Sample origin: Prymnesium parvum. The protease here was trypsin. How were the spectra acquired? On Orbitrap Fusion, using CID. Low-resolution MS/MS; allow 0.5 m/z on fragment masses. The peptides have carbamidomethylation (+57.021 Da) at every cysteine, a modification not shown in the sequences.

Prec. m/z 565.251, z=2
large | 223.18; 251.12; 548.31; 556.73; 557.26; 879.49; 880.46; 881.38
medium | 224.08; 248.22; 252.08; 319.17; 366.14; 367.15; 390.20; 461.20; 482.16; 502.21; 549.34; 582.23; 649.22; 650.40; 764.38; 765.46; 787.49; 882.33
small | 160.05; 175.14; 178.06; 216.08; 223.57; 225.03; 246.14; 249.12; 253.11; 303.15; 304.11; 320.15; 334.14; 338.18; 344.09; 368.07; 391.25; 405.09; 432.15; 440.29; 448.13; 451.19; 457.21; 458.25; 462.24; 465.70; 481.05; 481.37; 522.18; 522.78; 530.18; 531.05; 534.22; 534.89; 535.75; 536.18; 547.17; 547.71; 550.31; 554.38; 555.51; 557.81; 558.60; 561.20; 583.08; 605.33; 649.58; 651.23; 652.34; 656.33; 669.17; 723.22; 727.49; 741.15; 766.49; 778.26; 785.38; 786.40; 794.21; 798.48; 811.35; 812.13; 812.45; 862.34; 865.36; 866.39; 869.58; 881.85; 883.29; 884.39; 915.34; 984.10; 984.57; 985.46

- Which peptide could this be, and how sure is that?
  SYDDTSAAATK
ID confidence: very high

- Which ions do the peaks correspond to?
  a2 (223.18); y2 (248.22); b2 (251.12); y3 (319.17); b3 (366.14); y4 (390.20); y5 (461.20); y6 (548.31); y6 iso1 (549.34); parent-H2O(2+) (556.73); b5 (582.23); b6 (669.17); y8 (764.38); b8 (811.35); y9-NH3 (862.34); y9 (879.49)

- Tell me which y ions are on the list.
  y2, y3, y4, y5, y6, y8 and y9.

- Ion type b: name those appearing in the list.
  b2, b3, b5, b6 and b8.

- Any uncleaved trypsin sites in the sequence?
  It has none.